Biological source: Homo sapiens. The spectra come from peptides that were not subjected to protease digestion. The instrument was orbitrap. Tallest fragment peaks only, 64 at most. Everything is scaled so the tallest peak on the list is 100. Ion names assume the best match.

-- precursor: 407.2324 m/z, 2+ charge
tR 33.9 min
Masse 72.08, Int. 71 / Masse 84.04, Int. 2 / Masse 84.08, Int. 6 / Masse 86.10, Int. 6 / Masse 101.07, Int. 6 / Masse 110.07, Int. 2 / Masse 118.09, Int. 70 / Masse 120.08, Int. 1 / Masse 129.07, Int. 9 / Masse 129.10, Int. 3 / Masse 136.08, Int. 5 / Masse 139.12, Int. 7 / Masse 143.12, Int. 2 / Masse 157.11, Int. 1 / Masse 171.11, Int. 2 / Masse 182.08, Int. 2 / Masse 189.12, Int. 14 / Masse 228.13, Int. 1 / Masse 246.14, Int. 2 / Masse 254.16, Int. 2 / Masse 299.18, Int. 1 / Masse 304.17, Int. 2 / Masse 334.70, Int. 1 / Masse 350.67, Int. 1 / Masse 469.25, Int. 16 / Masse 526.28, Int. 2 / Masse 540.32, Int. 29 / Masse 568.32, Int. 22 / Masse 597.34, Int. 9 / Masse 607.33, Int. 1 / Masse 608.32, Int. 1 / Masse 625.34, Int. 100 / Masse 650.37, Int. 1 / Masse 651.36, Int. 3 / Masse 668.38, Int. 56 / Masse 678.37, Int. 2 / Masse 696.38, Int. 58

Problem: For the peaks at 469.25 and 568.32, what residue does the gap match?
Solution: Gap: 99.07 | Match: valine (V) | Residue mass: 99.07

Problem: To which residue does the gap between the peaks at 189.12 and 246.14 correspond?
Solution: The gap is 57.02, which matches glycine (G), residue mass 57.02.

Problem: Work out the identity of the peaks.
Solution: 625.34 [b7] | 72.08 [imm. V] | 118.09 [y1] | 696.38 [b8] | 668.38 [a8] | 540.32 [a6] | 568.32 [b6] | 469.25 [b5] | 189.12 [y2] | 597.34 [a7] | 129.07 [internal-GA] | 101.07 [internal-GA-CO] | 254.16 [b2] | 246.14 [y3] | 171.11 [y2-H2O] | 678.37 [b8-H2O] | 304.17 [b7-H2O^2] | 608.32 [b7-NH3] | 228.13 [y3-H2O] | 607.33 [b7-H2O]

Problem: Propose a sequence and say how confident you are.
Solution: {"RPTGGVGAV": 0.99}

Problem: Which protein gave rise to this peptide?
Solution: Hydroxymethylglutaryl-CoA synthase, cytoplasmic (HMGCS1, Q01581), residues 169 to 177.